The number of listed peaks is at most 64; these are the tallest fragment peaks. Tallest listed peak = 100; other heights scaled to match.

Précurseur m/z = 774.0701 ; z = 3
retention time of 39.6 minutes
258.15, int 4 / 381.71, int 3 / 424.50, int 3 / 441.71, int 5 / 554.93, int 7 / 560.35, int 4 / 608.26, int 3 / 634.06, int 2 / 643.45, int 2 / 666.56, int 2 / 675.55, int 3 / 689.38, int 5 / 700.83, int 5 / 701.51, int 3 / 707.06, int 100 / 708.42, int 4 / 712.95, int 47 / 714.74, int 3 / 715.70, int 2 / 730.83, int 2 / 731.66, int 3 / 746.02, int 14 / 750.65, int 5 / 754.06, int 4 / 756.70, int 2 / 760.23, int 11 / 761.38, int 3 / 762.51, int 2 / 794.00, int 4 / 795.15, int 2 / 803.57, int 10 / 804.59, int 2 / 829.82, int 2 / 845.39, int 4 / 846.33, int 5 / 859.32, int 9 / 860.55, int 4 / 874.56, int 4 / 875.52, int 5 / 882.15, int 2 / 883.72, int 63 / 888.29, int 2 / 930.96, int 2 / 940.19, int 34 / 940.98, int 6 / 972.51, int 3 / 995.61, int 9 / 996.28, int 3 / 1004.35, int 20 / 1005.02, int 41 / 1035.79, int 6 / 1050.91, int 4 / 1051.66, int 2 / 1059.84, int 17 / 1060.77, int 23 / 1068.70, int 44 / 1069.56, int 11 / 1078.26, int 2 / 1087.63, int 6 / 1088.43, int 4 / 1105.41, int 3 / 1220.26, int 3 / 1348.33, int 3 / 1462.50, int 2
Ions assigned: 560.35 is y5; 689.38 is y6 +E; 760.23 is y7 +A; 859.32 is y8 +V; 972.51 is y9 +I; 608.26 is y11 2+ +DK; 746.02 is y13 2+ +FQ; 803.57 is y14 2+ +D; 883.72 is y15 2+ +C[+57.0215]; 940.19 is y16 2+ +L; 1004.35 is y17 2+ +E; 1068.70 is y18 2+ +Q; 712.95 is y18 3+; 1105.41 is b9; 1220.26 is b10 +D; 1348.33 is b11 +K; 1087.63 is b19 2+; 995.61 is y17-H2O 2+; 1059.84 is y18-NH3 2+ or y18-H2O 2+; 761.38 is y7 M+1
Peptide candidates:
* AIQELC[+57.0215]DFQDKIVAEVGKEK	near certain
Mods: carbamidomethylation on C6; Calculated monoisotopic mass: 2319.1780 Da; Share of listed intensity explained: 50%; Organism: Trichococcus patagoniensis; Precursor neutral mass: 2319.188 Da; Order not shown by the fragments: A1-I2, F8-Q9, V16-E19

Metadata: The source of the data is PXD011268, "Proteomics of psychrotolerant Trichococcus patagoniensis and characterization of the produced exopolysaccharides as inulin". Source organism: Trichococcus patagoniensis. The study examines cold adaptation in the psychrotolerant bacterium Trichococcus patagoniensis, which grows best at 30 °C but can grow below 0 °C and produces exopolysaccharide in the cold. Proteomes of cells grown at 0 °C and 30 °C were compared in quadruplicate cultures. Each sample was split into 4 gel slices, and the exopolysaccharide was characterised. Enzymatic digestion was performed using trypsin. Instrument and fragmentation method: LTQ Orbitrap, CID. Expect fragment mass errors of up to 0.5 m/z.